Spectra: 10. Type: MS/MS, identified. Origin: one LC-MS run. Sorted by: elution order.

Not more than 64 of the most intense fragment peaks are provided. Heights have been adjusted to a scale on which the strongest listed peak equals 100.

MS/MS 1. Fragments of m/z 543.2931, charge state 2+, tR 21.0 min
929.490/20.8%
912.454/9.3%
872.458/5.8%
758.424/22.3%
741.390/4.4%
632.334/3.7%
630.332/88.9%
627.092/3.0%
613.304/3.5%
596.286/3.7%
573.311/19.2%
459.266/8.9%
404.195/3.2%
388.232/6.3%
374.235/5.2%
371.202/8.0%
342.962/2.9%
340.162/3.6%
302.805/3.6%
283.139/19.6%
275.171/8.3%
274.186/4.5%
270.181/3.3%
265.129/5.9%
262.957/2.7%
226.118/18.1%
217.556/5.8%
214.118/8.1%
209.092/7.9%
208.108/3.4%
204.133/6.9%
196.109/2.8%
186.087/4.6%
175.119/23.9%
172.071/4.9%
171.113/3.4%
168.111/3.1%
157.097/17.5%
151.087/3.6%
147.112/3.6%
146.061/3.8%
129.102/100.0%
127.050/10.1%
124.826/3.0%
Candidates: {"GVGNKGNANVR": 0.99}
Peak labels:
129.102  a2
157.097  b2
172.071  int(GN)
175.119  y1
186.087  int(NA)
196.109  b3-H2O
214.118  b3
274.186  y2
371.202  y3-NH3
388.232  y3
459.266  y4
573.311  y5
613.304  y6-NH3
630.332  y6
758.424  y7
912.454  y9-NH3
929.490  y9

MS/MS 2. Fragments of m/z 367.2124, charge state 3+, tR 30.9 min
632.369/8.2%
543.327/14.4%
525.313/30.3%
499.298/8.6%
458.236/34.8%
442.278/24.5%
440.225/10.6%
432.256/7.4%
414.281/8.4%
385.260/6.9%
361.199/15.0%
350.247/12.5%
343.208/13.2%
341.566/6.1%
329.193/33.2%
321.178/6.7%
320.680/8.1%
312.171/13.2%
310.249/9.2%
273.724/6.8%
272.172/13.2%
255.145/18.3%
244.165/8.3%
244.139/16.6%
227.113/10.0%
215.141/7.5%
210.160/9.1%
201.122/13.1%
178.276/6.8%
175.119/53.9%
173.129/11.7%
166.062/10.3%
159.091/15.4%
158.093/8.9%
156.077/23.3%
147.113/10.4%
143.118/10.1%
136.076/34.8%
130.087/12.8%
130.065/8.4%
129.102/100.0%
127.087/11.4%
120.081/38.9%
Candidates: {"SRVVTVEGPR": 0.99}
Peak labels:
158.093  y1-NH3
173.129  int(VT-CO)
175.119  y1
201.122  int(VT)
227.113  b2-NH3
244.139  b2
255.145  y2-NH3
272.172  y2
312.171  y3-NH3
329.193  y3
343.208  b3
414.281  a4
440.225  y4-H2O
442.278  b4
458.236  y4
525.313  b5-H2O
543.327  b5

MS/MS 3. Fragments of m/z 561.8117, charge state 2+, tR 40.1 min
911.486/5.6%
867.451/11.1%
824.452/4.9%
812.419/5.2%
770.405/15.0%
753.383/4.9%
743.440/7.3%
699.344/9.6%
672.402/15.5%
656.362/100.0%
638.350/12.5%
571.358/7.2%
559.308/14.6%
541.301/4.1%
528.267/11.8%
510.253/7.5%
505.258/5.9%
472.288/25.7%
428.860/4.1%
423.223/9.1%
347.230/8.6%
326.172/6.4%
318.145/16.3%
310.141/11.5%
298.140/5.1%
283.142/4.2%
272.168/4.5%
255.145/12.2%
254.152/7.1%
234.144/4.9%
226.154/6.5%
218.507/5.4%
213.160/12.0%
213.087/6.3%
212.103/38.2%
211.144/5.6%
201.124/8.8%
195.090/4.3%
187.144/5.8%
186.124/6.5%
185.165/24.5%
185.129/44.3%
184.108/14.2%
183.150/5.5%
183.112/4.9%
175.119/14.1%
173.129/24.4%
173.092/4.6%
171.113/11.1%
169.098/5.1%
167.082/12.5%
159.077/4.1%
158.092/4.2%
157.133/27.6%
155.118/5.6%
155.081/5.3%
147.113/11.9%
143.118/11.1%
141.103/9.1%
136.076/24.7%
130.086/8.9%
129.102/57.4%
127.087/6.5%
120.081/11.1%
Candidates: {"LAAPNPPDLSK": 0.99}
Peak labels:
129.102  y1-H2O
130.086  y1-NH3
147.113  y1
157.133  a2
185.129  b2
234.144  y2
283.142  int(APN)
310.141  int(PPD)
326.172  int(PDL)
347.230  y3
423.223  int(PPDL)
510.253  int(PPDLS)
541.301  y5-H2O
559.308  y5
638.350  y6-H2O
656.362  y6
753.383  y7-NH3
770.405  y7
867.451  y8

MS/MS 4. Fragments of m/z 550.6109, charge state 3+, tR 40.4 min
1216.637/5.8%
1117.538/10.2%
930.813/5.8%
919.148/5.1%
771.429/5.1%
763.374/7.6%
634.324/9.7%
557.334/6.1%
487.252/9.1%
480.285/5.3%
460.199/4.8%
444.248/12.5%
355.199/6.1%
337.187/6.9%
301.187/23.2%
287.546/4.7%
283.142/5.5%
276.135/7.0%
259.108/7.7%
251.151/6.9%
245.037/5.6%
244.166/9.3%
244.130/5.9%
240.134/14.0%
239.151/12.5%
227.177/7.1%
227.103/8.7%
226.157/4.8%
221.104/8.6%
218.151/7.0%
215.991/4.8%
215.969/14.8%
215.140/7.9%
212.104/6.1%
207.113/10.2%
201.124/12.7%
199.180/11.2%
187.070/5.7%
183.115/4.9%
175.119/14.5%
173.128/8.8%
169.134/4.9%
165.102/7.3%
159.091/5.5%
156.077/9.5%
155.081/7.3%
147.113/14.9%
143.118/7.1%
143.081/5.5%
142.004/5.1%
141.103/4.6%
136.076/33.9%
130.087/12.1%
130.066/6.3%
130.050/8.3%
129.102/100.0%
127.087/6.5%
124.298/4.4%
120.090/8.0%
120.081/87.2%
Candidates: {"[Acetyl]-SFQKPEKEFGEGPK": 0.99}
Peak labels:
120.081  F immonium
129.102  y1-H2O
130.050  b1
130.087  y1-NH3
147.113  y1
226.157  y2-H2O
244.130  y5++
244.166  y2
259.108  b2-H2O
301.187  y3
337.187  int(KPE-H2O)
355.199  int(KPE)
487.252  y5
634.324  y6

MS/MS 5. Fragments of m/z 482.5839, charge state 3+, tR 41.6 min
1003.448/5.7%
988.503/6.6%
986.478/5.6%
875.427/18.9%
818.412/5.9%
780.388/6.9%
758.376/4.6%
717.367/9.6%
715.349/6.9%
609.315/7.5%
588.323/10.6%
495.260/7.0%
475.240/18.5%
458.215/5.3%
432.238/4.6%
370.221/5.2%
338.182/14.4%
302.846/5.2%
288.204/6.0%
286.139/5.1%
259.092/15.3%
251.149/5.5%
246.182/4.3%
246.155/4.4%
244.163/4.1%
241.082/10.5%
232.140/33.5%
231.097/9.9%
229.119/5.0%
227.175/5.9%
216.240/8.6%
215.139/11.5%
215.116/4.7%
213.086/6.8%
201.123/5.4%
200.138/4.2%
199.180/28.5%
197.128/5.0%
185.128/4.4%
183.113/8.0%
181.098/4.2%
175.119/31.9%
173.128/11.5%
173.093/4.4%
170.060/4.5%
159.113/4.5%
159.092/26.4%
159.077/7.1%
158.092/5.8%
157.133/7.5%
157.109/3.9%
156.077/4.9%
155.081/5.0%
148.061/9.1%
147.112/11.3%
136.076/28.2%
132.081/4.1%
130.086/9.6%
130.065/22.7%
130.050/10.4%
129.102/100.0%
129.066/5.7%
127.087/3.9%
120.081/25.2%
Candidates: {"AKEELGTELHYR": 0.99}
Peak labels:
136.076  Y immonium
157.109  y1-H2O
158.092  y1-NH3
175.119  y1
183.113  b2-NH3
200.138  b2
338.182  y2
458.215  y3-NH3
475.240  y3
588.323  y4
717.367  y5
818.412  y6
875.427  y7
988.503  y8

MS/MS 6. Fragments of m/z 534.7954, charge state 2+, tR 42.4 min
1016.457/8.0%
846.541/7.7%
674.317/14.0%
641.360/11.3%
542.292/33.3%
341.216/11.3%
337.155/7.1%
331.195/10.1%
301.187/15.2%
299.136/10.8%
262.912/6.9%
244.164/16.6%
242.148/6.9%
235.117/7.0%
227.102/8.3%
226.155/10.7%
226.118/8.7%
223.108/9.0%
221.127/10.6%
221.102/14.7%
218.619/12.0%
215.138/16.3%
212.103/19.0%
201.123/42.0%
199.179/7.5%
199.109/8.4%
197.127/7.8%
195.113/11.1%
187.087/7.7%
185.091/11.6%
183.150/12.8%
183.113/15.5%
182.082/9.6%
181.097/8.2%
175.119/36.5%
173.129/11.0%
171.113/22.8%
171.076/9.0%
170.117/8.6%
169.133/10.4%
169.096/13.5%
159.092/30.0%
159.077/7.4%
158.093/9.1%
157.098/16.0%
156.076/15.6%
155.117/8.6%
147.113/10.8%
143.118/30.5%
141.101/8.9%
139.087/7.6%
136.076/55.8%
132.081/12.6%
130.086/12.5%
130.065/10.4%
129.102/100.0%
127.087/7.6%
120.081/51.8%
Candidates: {"AVAWVPNSPK": 0.99}
Peak labels:
129.102  y1-H2O
130.086  y1-NH3
143.118  a2
147.113  y1
159.092  W immonium
171.113  b2
226.155  y2-H2O
242.148  b3
244.164  y2
331.195  y3
542.292  y5
641.360  y6

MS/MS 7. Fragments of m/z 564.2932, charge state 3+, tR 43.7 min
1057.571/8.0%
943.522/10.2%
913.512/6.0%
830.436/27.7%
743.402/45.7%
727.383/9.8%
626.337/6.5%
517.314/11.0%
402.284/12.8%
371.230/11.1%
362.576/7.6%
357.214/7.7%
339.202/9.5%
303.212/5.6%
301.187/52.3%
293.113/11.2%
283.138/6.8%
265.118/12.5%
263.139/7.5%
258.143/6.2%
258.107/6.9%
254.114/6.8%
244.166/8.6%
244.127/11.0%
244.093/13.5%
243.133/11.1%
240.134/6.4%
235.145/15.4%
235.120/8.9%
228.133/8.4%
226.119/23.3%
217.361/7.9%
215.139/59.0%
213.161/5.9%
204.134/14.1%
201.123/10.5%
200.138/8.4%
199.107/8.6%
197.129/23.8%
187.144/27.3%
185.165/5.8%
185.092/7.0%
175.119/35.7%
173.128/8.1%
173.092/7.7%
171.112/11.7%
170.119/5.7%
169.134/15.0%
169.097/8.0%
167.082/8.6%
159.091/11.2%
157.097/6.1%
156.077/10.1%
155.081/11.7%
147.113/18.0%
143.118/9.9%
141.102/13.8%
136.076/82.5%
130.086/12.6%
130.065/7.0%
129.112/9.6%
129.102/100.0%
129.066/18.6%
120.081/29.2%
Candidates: {"EIVYENLSPEDVKR": 0.99}
Peak labels:
129.112  R immonium
136.076  Y immonium
175.119  y1
215.139  a2
243.133  b2
303.212  y2
402.284  y3
517.314  y4
743.402  y6
830.436  y7
943.522  y8
1057.571  y9

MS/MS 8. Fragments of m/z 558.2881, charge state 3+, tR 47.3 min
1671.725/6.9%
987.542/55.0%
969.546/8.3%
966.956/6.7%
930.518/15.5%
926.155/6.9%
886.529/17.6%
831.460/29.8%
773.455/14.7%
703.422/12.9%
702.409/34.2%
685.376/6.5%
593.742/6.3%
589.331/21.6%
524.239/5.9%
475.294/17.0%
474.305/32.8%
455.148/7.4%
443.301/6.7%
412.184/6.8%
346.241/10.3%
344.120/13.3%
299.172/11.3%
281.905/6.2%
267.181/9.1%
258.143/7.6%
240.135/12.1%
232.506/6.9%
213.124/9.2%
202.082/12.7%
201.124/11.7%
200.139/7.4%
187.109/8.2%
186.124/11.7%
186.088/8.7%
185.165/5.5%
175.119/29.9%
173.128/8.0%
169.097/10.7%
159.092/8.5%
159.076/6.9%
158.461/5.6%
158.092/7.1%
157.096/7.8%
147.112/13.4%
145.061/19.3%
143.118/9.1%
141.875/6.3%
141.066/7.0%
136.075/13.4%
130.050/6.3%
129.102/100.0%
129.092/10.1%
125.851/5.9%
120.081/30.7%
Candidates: {"SGGEGGNDILANIEKAK": 0.99}
Peak labels:
129.102  y1-H2O
145.061  b2
147.112  y1
200.139  y2-H2O
201.124  y2-NH3
202.082  b3
299.172  int(LAN)
344.120  int(GGND)
346.241  y3
475.294  y4
685.376  y6-NH3
702.409  y6
773.455  y7
886.529  y8

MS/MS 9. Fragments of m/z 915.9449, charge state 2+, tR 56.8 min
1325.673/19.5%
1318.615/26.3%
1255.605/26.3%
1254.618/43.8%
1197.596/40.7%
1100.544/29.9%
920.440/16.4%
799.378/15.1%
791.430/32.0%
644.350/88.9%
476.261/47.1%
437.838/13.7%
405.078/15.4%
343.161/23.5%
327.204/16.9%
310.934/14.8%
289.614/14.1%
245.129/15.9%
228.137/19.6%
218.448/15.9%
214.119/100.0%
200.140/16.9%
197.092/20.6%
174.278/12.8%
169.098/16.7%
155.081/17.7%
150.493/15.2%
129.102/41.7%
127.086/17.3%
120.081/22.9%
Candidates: {"VNIDAGPPM[Oxidation]EFPAPFGR": 0.90}
Peak labels:
120.081  F immonium
127.086  int(GP-CO)
155.081  int(GP)
169.098  int(PA)
197.092  b2-NH3
214.119  b2
245.129  int(FP)
327.204  b3
343.161  int(NID)
476.261  y4
644.350  y6
791.430  y7
1100.544  y10-CH4SO
1197.596  y11-CH4SO
1254.618  y12-CH4SO
1318.615  y12

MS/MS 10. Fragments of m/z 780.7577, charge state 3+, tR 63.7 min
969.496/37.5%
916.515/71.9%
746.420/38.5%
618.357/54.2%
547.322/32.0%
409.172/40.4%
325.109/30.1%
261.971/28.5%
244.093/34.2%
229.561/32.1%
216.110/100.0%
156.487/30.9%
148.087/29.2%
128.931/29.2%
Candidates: {"NEELIRVDQDVLGLQATLASR": 0.90}
Peak labels:
244.093  b2
547.322  y5
618.357  y6
746.420  y7
916.515  y9
969.496  b8

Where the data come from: Recorded for this sample: material: conidial surface peptides (trypsin shaving); medium: potato dextrose agar. Digest: trypsin. What were the spectra measured on? Q Exactive HF.